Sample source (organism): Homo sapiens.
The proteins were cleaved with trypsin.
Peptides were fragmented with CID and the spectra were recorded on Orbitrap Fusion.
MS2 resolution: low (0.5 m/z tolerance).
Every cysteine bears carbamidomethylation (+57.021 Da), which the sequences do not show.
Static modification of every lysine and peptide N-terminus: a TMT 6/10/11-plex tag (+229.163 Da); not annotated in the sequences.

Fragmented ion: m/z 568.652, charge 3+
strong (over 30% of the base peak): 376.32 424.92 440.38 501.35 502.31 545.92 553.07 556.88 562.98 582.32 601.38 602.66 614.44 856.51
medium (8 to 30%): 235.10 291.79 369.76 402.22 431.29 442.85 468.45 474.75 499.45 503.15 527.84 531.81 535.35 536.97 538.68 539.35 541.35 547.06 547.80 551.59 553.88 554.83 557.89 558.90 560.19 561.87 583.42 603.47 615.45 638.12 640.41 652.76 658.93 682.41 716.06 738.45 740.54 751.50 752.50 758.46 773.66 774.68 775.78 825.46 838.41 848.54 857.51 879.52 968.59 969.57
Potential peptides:
  TGFFSSPHLVQVR (firm)
Modifications: only the fixed ones
Chemical formula: C76[13C]4H123N20[15N]O20
Monoisotopic mass: 1702.9358 Da
Bonds covered: 9 of 12
Protein's organism: Homo sapiens
Neutral mass: 1702.934 Da
Fragment assignments: 376.32: y_6(2+) | 402.22: y_3 | 424.92: y_7(2+) | 468.45: y_8(2+) or b_7-H2O(2+) | 501.35: y_4 | 535.35: b_3 | 536.97: b_8-H2O(2+) | 545.92: b_8(2+) | 562.98: precursor-H2O(3+) | 602.66: b_9(2+) | 614.44: y_5 | 615.45: y_5+i | 658.93: y_11(2+) | 682.41: b_4 | 716.06: b_11(2+) | 751.50: y_6 | 752.50: y_6+i | 848.54: y_7 | 856.51: b_6 | 857.51: b_6+i